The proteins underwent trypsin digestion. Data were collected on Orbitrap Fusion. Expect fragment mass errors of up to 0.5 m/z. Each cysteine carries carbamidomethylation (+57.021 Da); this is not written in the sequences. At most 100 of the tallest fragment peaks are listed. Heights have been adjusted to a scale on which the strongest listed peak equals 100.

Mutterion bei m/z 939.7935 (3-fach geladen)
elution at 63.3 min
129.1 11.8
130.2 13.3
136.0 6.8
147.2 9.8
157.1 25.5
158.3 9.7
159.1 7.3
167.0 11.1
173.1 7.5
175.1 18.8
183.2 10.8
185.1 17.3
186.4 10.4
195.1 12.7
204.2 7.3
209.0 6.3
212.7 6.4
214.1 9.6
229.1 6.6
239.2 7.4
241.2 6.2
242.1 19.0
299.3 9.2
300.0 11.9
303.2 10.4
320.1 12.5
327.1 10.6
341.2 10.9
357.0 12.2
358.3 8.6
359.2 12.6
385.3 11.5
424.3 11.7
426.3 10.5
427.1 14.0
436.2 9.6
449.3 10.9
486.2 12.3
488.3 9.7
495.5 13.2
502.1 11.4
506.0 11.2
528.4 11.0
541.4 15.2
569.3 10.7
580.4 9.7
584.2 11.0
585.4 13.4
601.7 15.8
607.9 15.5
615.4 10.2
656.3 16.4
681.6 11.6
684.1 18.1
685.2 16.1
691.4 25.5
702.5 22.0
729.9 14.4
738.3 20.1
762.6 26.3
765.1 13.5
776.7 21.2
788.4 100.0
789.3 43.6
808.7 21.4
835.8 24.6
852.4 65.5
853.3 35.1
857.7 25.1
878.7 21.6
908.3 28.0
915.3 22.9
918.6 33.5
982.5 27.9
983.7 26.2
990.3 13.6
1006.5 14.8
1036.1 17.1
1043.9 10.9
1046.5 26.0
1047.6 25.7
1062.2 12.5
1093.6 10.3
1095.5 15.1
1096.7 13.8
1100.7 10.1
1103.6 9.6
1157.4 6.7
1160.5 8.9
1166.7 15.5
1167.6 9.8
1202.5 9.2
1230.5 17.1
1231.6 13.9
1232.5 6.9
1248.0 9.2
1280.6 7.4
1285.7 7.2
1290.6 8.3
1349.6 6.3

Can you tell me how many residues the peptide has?
Residues: 28.

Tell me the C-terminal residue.
Arginine (R)

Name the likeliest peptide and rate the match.
ALGM[Oxidation]DEDKLNVSGGAIALGHPFGM[Oxidation]TGAR
Estimated confidence: 99%
Other contenders: none close

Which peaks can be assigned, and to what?
  175.1 y1 +R
  303.2 y3 +GA
  852.4 y8
  1046.5 y10 +GH
  580.4 y11^2 +L
  1230.5 y12 +A
  765.1 y16^2
  808.7 y17^2 +S
  1157.4 y23^2
  185.1 b2 +AL
  242.1 b3 +G
  1202.5 b11
  702.5 b14^2 +SGG
  229.1 y2-NH3
  214.1 a3
  157.1 a2 or y1-H2O
  495.5 b9^2 or y9^2
  738.3 y7-NH3 or b15^2
  853.3 y8+i
  1231.6 y12+i

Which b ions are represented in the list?
b2, b3, b11 and b14.

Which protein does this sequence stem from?
Beta-ketoadipyl CoA thiolase (MSMEG_5273, A0R2Y1), residues 341 to 368.

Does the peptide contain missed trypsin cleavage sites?
Missed cleavages: 1; C-terminal to K8.